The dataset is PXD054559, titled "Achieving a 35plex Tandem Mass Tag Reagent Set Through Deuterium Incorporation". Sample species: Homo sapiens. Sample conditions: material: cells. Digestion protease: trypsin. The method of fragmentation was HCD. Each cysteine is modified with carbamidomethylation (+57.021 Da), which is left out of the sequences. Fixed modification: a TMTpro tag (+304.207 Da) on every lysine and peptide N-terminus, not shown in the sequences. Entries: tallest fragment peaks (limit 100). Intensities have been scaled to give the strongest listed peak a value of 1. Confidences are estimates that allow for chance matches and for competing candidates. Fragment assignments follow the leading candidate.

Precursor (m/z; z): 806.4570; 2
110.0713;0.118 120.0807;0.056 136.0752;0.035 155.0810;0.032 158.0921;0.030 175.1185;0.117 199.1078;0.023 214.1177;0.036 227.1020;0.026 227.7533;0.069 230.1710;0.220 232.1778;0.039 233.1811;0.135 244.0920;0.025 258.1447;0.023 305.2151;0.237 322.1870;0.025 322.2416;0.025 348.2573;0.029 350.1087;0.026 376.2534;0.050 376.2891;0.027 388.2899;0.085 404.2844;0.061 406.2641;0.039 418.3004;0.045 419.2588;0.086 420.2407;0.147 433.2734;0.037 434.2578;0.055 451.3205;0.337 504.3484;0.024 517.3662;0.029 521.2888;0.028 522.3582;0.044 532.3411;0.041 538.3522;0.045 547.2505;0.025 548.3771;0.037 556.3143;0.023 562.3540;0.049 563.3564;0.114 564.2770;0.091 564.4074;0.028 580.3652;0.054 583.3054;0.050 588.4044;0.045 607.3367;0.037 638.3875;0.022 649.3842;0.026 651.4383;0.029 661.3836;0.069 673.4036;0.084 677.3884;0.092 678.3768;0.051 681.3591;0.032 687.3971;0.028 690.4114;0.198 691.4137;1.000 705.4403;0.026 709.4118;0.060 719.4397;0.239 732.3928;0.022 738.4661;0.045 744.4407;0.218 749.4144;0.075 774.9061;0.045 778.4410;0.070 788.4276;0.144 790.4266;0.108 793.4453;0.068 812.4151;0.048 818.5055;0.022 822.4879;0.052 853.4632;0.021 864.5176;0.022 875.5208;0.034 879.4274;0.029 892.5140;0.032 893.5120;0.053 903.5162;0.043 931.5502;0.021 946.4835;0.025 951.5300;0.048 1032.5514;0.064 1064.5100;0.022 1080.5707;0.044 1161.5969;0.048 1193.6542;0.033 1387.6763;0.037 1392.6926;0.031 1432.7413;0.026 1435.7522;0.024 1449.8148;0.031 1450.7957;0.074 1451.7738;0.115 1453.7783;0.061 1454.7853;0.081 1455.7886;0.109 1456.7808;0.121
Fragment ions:
mz,ion
451.3205,y1
580.3652,y2
709.4118,y3
822.4879,y4
951.5300,y5
1080.5707,y6
1193.6542,y7
419.2588,b1
532.3411,b2
661.3836,b3
790.4266,b4
903.5162,b5
1032.5514,b6
1161.5969,b7
562.3540,y2-H2O
504.3484,a2
875.5208,a5
305.2151,intact tag
Peptide call: NLEELEEK (0.99)
Molecular formula: C58[13C]14H120N12[15N]4O24
Mass error: -1.1 ppm
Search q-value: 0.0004
Source protein: Ras GTPase-activating protein-binding protein 2 (G3BP2, Q9UN86)
Position in protein: 217-224
Protein's organism: Homo sapiens
Precursor neutral mass: 1610.899 Da
Order taken from the database: none